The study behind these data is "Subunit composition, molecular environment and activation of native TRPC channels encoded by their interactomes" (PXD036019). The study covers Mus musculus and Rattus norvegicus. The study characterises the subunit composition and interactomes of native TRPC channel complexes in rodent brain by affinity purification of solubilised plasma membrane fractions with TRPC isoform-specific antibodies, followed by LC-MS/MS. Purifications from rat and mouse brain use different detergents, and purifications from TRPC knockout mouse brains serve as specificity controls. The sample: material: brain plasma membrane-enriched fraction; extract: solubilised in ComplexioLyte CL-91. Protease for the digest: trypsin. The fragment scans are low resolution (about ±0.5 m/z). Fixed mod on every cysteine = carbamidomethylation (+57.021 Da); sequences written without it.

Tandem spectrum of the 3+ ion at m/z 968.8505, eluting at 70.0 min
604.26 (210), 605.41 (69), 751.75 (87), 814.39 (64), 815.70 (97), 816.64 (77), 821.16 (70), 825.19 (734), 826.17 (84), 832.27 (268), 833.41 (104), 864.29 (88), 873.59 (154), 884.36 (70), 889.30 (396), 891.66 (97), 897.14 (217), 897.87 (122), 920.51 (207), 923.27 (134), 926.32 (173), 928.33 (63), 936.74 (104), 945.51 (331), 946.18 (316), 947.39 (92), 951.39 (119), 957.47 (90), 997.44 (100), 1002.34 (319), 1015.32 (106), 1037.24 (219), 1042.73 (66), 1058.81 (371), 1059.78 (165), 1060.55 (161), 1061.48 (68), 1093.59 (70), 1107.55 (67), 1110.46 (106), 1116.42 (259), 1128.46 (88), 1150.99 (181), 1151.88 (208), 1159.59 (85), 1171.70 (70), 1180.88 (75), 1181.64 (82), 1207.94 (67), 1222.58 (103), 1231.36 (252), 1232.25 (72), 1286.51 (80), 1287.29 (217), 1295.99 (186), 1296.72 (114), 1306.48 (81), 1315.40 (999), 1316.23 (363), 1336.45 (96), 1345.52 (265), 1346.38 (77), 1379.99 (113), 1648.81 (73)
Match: SQVETEDLILKPGVVHVIDIDRGDEK
Confidence: 0.99
Modifications: none
Theoretical neutral mass: 2903.5240 Da
Mass error: +1.9 ppm
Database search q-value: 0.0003
Neutral mass: 2903.530 Da
Fragment annotation:
604.26 210 y5+
605.41 69 y5+ isotope
751.75 87 ?
814.39 64 y7-H2O+
815.70 97 ?
816.64 77 ?
821.16 70 y22+++
825.19 734 y15++
826.17 84 ?
832.27 268 y7+
833.41 104 y7+ isotope
864.29 88 y23+++ or b16-H2O++
873.59 154 b16++
884.36 70 b8-H2O+
889.30 396 y16++
891.66 97 ?
897.14 217 ?
897.87 122 ?
920.51 207 b25+++
923.27 134 b17++
926.32 173 ?
928.33 63 ?
936.74 104 ?
945.51 331 y17++
946.18 316 ?
947.39 92 ?
951.39 119 ?
957.47 90 ?
997.44 100 b9-H2O+
1002.34 319 y18++
1015.32 106 b9+
1037.24 219 b19++
1042.73 66 ?
1058.81 371 y19++
1059.78 165 ?
1060.55 161 ?
1061.48 68 ?
1093.59 70 b20++
1107.55 67 ?
1110.46 106 b10-H2O+
1116.42 259 y20++
1128.46 88 b10+
1150.99 181 b21++
1151.88 208 ?
1159.59 85 y10+
1171.70 70 y21-H2O++
1180.88 75 y21++
1181.64 82 ?
1207.94 67 ?
1222.58 103 ?
1231.36 252 y22++
1232.25 72 ?
1286.51 80 ?
1287.29 217 ?
1295.99 186 y23++
1296.72 114 y11+
1306.48 81 ?
1315.40 999 b24++
1316.23 363 ?
1336.45 96 ?
1345.52 265 y24++
1346.38 77 ?
1379.99 113 b25++
1648.81 73 y15+